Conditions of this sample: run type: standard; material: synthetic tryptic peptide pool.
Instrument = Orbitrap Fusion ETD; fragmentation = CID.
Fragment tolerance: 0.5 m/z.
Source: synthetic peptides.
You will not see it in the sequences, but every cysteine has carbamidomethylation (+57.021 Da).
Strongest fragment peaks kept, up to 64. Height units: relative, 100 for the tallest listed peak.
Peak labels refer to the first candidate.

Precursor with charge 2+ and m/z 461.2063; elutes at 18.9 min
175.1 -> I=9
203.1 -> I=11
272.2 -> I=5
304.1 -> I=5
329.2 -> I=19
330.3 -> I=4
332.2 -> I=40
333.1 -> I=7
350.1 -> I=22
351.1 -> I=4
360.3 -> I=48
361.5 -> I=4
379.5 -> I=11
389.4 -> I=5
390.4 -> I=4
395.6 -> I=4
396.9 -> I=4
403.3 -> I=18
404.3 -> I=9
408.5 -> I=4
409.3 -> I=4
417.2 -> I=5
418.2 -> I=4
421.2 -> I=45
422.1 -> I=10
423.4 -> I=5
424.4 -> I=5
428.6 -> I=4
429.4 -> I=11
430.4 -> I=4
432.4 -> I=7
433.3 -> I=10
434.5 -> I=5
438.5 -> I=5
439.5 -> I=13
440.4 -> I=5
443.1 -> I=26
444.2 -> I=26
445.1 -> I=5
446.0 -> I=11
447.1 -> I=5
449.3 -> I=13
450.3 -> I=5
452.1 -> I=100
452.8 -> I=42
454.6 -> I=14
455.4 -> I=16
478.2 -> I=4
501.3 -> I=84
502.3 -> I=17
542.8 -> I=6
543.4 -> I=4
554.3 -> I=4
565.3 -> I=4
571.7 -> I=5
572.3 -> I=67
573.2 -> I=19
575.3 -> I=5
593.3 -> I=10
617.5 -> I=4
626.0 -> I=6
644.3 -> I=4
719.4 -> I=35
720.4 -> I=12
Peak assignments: 272.2 (y2 +PR), 329.2 (y3 +G), 501.3 (y5 +GN(+0.98)), 572.3 (y6 +A), 719.4 (y7 +F), 360.3 (y7 2+), 203.1 (b2 +DS), 350.1 (b3 +F), 421.2 (b4 +A), 478.2 (b5 +G), 593.3 (b6 +N(+0.98)), 554.3 (y6-H2O), 332.2 (b3-H2O), 575.3 (b6-H2O), 175.1 (y1 or a2), 452.1 (parent-H2O 2+), 351.1 (b3 iso1), 422.1 (b4 iso1), 502.3 (y5 iso1), 573.2 (y6 iso1), 720.4 (y7 iso1)
Candidate sequences:
1. DSFAGN(+0.98)GPR, probability 0.99
PTMs: deamidation on N6
Chemical formula: C38H56N12O15
Precursor error: -0.8 ppm
Matched intensity: 61%
Bond coverage: 6 of 8
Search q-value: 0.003